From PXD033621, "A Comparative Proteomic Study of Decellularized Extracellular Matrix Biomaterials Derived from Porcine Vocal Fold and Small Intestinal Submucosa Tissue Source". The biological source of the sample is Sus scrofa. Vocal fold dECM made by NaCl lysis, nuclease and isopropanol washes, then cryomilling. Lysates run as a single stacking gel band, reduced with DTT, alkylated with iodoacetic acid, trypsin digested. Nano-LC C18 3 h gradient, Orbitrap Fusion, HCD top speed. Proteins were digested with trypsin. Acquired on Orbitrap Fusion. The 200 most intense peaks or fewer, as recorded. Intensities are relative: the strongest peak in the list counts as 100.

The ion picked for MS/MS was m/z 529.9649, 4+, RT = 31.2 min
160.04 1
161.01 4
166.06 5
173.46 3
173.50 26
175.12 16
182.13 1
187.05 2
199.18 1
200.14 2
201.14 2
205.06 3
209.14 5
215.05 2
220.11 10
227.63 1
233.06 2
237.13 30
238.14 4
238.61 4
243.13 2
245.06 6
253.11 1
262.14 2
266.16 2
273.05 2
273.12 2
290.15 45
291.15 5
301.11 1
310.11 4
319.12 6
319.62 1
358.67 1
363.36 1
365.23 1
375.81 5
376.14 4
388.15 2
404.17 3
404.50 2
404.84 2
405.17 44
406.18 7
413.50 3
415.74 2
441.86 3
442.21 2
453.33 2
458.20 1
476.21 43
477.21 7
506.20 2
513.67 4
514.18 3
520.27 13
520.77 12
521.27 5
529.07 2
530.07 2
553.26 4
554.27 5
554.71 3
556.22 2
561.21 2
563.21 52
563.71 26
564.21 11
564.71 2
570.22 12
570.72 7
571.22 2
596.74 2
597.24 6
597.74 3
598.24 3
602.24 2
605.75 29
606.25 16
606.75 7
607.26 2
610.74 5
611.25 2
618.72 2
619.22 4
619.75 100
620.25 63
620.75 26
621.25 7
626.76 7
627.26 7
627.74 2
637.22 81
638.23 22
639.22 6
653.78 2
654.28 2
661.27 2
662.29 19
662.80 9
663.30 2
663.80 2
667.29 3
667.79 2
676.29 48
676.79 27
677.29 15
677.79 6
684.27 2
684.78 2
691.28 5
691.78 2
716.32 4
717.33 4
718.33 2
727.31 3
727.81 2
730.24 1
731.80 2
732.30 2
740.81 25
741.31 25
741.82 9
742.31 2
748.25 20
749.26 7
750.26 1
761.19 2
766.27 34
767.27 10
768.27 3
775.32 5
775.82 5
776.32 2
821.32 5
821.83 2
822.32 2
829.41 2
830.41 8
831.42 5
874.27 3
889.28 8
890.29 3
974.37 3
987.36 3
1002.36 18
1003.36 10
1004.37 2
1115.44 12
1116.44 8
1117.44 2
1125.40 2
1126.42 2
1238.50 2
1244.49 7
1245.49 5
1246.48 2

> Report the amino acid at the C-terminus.
R (arginine).

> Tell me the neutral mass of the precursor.
2115.830 Da = 4 × (m/z − 1.00728).

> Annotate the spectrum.
175.12 y1, 290.15 y2, 405.17 y3, 476.21 y4, 238.61 y4^2, 637.22 y5, 319.12 y5^2, 766.27 y6, 237.13 b2, 365.23 b3, 1125.40 b9, 563.21 b9^2, 375.81 b9^3, 1238.50 b10, 619.75 b10^2, 413.50 b10^3, 676.29 b11^2, 740.81 b12^2, 821.32 b13^2, 273.12 y2-17, 388.15 y3-17, 458.20 y4-18, 310.11 y5-18^2, 748.25 y6-18, 610.74 b10-18^2, 667.29 b11-18^2, 209.14 a2, 205.06 int(C(+58.01)A-28), 233.06 int(C(+58.01)A), 243.13 int(LE), 266.16 int(HK), 556.22 int(HKEC(+58.01)), 238.14 b2+i, 291.15 y2+i, 319.62 y5^2+i, 376.14 b9^3+i, 406.18 y3+i, 477.21 y4+i, 563.71 b9^2+i, 564.21 b9^2+2i, 564.71 b9^2+3i, 611.25 b10-18^2+i, 620.25 b10^2+i, 620.75 b10^2+2i, 621.25 b10^2+3i, 638.23 y5+i, 639.22 y5+2i, 667.79 b11-18^2+i, 676.79 b11^2+i, 677.29 b11^2+2i, 677.79 b11^2+3i, 741.31 b12^2+i, 741.82 b12^2+2i, 742.31 b12^2+3i, 749.26 y6-18+i, 750.26 y6-18+2i, 767.27 y6+i, 768.27 y6+2i, 821.83 b13^2+i

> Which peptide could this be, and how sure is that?
* VHKEC(+58.01)C(+58.01)HGDLLEC(+58.01)ADDR: 0.99

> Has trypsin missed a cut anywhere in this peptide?
1 found, after K3.

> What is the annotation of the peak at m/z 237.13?
m/z 237.13 = b2; the first 2 residues (VH), charge 1+.